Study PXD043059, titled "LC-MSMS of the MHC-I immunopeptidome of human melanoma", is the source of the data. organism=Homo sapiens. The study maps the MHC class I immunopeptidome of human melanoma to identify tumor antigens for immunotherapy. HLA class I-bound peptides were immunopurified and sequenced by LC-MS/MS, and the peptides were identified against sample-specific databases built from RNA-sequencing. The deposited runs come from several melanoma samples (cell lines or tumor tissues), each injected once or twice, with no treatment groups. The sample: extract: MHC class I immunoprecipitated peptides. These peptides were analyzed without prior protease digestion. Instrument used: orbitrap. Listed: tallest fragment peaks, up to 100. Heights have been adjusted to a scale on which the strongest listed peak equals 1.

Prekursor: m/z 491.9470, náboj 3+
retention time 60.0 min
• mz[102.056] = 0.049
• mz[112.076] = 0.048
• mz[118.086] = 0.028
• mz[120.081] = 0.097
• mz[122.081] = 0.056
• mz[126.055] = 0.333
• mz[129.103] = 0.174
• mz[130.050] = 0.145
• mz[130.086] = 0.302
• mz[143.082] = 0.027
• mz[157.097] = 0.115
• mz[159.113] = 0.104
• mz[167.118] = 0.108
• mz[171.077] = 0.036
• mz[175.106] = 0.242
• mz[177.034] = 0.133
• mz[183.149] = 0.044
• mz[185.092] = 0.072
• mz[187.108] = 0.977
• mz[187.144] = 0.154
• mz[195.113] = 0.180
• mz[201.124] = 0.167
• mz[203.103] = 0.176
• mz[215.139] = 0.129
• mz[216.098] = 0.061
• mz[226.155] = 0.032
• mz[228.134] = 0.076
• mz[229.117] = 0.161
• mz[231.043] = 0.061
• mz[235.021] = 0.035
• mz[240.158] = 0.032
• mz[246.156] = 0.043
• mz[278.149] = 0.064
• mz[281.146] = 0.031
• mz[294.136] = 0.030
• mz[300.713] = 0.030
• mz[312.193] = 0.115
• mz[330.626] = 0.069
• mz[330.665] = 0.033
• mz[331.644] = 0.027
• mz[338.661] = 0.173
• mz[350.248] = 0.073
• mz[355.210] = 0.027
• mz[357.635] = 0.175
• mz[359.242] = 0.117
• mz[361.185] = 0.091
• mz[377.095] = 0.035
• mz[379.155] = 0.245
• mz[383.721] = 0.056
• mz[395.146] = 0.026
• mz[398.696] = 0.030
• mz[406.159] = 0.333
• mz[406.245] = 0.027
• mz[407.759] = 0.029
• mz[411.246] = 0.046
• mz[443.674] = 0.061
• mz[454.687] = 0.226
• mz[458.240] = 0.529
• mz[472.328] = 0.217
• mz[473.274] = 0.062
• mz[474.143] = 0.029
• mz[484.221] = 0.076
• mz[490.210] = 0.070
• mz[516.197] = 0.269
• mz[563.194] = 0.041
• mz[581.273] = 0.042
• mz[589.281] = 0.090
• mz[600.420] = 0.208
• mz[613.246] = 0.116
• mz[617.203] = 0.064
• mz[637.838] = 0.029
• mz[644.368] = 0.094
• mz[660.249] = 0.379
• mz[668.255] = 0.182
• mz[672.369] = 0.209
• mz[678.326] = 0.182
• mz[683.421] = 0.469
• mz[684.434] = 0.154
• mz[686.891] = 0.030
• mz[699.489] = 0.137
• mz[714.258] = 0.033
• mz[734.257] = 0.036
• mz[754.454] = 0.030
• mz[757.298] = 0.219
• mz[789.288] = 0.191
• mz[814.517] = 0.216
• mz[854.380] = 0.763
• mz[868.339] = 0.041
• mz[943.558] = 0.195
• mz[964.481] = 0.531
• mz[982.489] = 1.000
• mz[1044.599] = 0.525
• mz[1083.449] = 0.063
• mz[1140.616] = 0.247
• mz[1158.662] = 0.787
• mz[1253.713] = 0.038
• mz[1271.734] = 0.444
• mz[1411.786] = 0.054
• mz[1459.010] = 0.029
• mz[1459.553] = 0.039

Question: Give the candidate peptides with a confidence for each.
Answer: TTINTEDVKLLAR (firm, 99%)

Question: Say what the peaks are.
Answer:
  102.056 E immonium
  175.106 a2
  185.092 b2-H2O
  203.103 b2
  246.156 y2
  300.713 y5 2+
  350.248 y6 2+
  359.242 y3
  407.759 y7 2+
  472.328 y4
  600.420 y5
  686.891 y12 2+
  699.489 y6
  814.517 y7
  943.558 y8
  1044.599 y9
  1253.713 y11-H2O
  1271.734 y11

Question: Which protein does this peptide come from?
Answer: Centromere protein S (CENPS, Q8N2Z9), residues 75 to 87.

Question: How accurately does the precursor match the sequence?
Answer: From the calculated m/z, 491.9472, an error of -0.5 ppm follows.